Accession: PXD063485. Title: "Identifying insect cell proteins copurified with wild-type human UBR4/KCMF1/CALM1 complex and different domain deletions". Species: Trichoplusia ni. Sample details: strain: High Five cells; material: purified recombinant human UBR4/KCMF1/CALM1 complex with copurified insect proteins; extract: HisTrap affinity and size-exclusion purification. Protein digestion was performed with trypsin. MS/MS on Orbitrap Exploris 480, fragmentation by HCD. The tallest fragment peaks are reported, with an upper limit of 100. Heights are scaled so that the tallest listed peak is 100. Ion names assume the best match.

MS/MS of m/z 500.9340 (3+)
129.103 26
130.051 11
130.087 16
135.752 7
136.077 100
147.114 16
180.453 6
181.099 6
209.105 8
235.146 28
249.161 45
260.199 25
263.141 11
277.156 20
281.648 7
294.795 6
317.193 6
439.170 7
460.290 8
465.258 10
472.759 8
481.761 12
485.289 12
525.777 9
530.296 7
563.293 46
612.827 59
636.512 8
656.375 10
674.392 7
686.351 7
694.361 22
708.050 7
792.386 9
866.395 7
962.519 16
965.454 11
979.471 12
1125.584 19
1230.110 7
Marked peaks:
129.103 → y1-H2O
130.087 → y1-NH3
136.077 → imm. Y
147.114 → y1
235.146 → int(YV-CO)
249.161 → a2
260.199 → y2
263.141 → int(YV)
277.156 → b2
472.759 → y7-H2O^2
481.761 → y7^2
563.293 → y8^2
612.827 → y9^2
656.375 → y5-H2O
674.392 → y5
694.361 → y10^2
962.519 → y7
1125.584 → y8
What it could be:
* LYVYC[Carbamidomethyl]KREELK | 99%
Modified residues: carbamidomethylation on C5 | Bonds covered: 7 of 10 | Protein's organism: Trichoplusia ni | Residues the ladder does not order: C5-K6, R7-E9